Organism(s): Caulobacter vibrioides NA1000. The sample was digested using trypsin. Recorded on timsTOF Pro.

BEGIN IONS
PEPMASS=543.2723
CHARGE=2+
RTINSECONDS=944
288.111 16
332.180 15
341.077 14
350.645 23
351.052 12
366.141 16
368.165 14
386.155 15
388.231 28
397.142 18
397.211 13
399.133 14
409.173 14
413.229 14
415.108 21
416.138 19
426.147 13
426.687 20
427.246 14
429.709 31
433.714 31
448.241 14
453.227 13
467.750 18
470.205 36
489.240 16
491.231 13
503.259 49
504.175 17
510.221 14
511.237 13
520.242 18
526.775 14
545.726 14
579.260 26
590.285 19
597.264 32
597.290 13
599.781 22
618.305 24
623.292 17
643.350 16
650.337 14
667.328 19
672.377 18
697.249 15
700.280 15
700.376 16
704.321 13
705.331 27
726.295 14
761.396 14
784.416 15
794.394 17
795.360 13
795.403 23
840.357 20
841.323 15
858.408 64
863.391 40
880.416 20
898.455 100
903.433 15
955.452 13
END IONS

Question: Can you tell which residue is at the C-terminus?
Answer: Arginine, R.

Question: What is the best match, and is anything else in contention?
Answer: LNGPNSDVNR (confidence 0.99)

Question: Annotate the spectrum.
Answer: 388.23 [y3]; 429.71 [y8++]; 503.26 [y4]; 590.29 [y5]; 858.41 [y8]

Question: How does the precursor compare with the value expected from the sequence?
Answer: That is an error of +3.6 ppm, since the calculated m/z is 543.2703.

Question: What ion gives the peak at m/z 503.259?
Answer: m/z 503.259, ion y4, the last 4 residues (DVNR), charge 1+.

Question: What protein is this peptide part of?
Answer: Conserved hypothetical membrane protein (CCNA_02921, A0A0H3CBS8), residues 360 to 369.